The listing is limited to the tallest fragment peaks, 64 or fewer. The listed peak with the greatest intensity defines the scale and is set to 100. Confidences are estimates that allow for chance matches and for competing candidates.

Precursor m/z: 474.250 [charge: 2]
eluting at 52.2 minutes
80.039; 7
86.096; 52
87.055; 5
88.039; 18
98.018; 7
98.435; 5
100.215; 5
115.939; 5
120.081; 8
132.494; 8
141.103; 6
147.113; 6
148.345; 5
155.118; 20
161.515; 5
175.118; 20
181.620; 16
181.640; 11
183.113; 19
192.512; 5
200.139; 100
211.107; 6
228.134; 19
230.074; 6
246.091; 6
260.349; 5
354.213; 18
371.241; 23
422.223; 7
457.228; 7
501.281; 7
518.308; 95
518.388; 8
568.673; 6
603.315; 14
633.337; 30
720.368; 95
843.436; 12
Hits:
1. NLSDFPVR, 99%
Chemical formula: C42H66N12O13
Calculated monoisotopic mass: 946.4872 Da
Backbone bonds with an ion: 5 of 7
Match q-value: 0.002
Neutral mass: 946.485 Da
Cleavage: one end was not made by the enzyme
Order not fixed by the main ion series: N1-L2, P6-V7
Labelled peaks:
86.096 imm L/I
87.055 a1
88.039 imm D
120.081 imm F
175.118 y1
200.139 a2
211.107 b2-NH3
228.134 b2
354.213 y3-NH3
371.241 y3
501.281 y4-NH3
518.308 y4
633.337 y5
720.368 y6

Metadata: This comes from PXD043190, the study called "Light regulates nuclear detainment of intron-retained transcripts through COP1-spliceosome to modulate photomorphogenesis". Organism: Arabidopsis thaliana. Proteolytic enzyme: trypsin. For these measurements the instrument was Orbitrap Fusion and fragmentation was done by HCD.